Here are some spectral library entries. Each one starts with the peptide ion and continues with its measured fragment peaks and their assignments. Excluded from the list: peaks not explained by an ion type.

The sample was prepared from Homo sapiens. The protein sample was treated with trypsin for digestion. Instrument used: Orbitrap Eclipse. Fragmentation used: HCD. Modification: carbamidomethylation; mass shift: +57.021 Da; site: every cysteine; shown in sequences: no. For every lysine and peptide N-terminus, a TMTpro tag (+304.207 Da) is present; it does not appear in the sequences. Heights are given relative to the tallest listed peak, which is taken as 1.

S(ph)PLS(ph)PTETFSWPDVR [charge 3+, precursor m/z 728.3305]
120.080 (0.169) (immonium F),
159.091 (0.148) (immonium W),
171.112 (0.077) (int. PT-CO),
175.118 (0.181) (y1),
181.097 (0.096) (int. PT-H2O),
185.092 (0.047) (int. PD-CO),
199.107 (0.070) (int. PT),
213.086 (0.118) (int. PD),
257.160 (0.056) (y2-NH3),
274.187 (1.000) (y2),
305.214 (0.088) (intact tag),
312.155 (0.046) (int. PDV),
469.239 (0.151) (y4-NH3),
472.212 (0.054) (b1),
486.266 (0.298) (y4),
584.372 (0.111) (b3-H3PO4),
654.354 (0.046) (a3),
672.345 (0.133) (y5),
682.348 (0.090) (b3),
751.369 (0.238) (b4-H3PO4),
759.376 (0.331) (y6),
906.444 (0.222) (y7),
1007.491 (0.253) (y8),
1118.522 (0.039) (y9-H2O),
1136.532 (0.135) (y9),
1237.580 (0.082) (y10)
Confidence in the match: very strong

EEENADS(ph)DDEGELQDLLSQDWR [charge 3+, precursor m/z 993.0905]
158.092 (0.038) (y1-NH3),
159.091 (0.046) (immonium W),
175.118 (0.172) (y1),
187.071 (0.064) (int. AD),
216.097 (0.036) (int. SQ),
226.082 (0.047) (int. EN-H2O),
227.066 (0.045) (int. DE-H2O),
242.149 (0.056) (int. LQ),
244.092 (0.125) (int. EN),
245.076 (0.044) (int. DE),
302.097 (0.045) (int. DEG),
305.214 (0.041) (intact tag),
331.124 (0.063) (int. SQD),
344.171 (0.088) (y2-NH3),
357.176 (0.151) (int. LQD),
361.197 (1.000) (y2),
434.256 (0.202) (b1),
459.197 (0.035) (y3-NH3),
476.224 (0.084) (y3),
535.304 (0.041) (a2),
563.299 (0.169) (b2),
604.282 (0.071) (y4),
664.346 (0.052) (a3),
691.314 (0.398) (y5),
692.341 (0.175) (b3),
778.388 (0.041) (a4),
788.373 (0.041) (b4-H2O),
804.397 (0.203) (y6),
806.384 (0.305) (b4),
849.426 (0.061) (a5),
859.409 (0.042) (b5-H2O),
860.401 (0.034) (b5-NH3),
877.420 (0.303) (b5),
917.481 (0.170) (y7),
1032.507 (0.202) (y8),
1143.544 (0.066) (y9-NH3),
1160.564 (0.135) (y9),
1176.493 (0.062) (b8-H3PO4),
1273.648 (0.088) (y10),
1274.652 (0.105) (y10+i),
1291.521 (0.069) (b9-H3PO4),
1420.564 (0.034) (b10-H3PO4)
Confidence in the match: very strong

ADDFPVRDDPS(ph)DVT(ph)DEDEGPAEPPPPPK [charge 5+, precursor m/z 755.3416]
120.080 (0.096) (immonium F),
141.102 (0.067) (int. PA-CO),
155.081 (0.078) (int. GP),
167.117 (0.102) (int. PP-CO),
169.096 (0.092) (int. PA),
195.112 (0.140) (int. PP),
226.118 (0.085) (int. GPA),
227.102 (0.071) (int. EP),
245.076 (0.083) (int. DE),
274.689 (0.201) (y2^2),
298.139 (0.188) (int. PAE),
305.214 (0.078) (intact tag),
323.216 (0.588) (y3^2),
355.160 (0.072) (int. EGPA),
371.742 (0.732) (y4^2),
395.191 (0.091) (int. PAEP),
420.268 (0.522) (y5^2),
451.319 (0.510) (y1),
468.795 (0.662) (y6^2),
491.278 (0.102) (b2),
548.372 (1.000) (y2),
606.305 (0.527) (b3),
610.814 (0.122) (b8^2),
645.425 (0.729) (y3),
668.328 (0.916) (b9^2),
742.477 (0.558) (y4),
751.365 (0.076) (b11-H3PO4^2),
753.373 (0.180) (b4),
808.878 (0.734) (b12-H3PO4^2),
839.529 (0.145) (y5),
857.867 (0.067) (b12^2),
858.412 (0.188) (b13-H3PO4^2),
936.582 (0.073) (y6),
1006.432 (0.063) (b15-H3PO4^2),
1128.466 (0.067) (b17-H3PO4^2),
1335.647 (0.183) (b9)
Confidence in the match: very strong

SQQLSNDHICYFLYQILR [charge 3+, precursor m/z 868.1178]
110.071 (0.623) (immonium H),
175.118 (0.231) (y1),
520.301 (0.172) (b2),
607.807 (0.587) (b8^2),
648.361 (0.390) (b3),
692.408 (0.239) (y5),
805.490 (0.273) (y6),
848.478 (0.181) (b5),
952.554 (0.179) (y7),
1077.545 (0.495) (b7),
1115.620 (0.360) (y8),
1275.651 (0.840) (y9),
1276.653 (1.000) (y9+i)
Confidence in the match: very strong